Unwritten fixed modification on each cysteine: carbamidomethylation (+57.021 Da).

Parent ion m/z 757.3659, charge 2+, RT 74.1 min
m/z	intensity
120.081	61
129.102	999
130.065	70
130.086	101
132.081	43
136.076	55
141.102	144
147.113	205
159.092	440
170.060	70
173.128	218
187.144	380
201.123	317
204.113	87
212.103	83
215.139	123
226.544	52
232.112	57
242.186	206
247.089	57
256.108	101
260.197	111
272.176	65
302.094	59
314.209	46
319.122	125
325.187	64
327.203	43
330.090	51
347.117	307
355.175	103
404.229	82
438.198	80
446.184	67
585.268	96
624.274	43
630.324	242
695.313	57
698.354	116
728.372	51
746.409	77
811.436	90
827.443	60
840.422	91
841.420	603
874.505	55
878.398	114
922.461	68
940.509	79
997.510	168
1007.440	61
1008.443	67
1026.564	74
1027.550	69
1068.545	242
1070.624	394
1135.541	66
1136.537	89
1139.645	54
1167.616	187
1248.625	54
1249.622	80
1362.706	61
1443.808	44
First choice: WCVAGVPNPEWAK (secure)
Chemical formula: C70H100N18O18S
Theoretical neutral mass: 1512.7184 Da
Precursor error: -0.7 ppm
Backbone bonds with an ion: 7 of 12
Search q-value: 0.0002
Measured neutral mass: 1512.717 Da
Order taken from the database: W1-C2, G5-V6, P7-N8, P9-E10, W11-A12
Peak assignments:
129.102  y1-H2O
841.420  y7
159.092  imm W
201.123  y2-NH3
347.117  b2
1068.545  y10
630.324  y5
147.113  y1
1167.616  y11
997.510  y9
319.122  a2
130.086  y1-NH3
404.229  y3
438.198  int(PNPE)
446.184  b3
325.187  int(AGVP)
695.313  int(PNPEWA)
624.274  int(PNPEW)
327.203  int(VAGV)
Further peaks fit a co-eluting peptide: TLMETTEVILKEPENYEAR [z=3] - b2 215.139, y7 878.398, y8 1007.440, y9 1135.541, y10 1248.625

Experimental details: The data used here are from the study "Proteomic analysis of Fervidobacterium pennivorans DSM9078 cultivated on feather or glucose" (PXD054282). The sample was obtained from Fervidobacterium pennivorans DSM 9078. Conditions of this sample: strain: DSM 9078; genome: CP003260. The sample was digested using trypsin. The instrument was Orbitrap Exploris 480.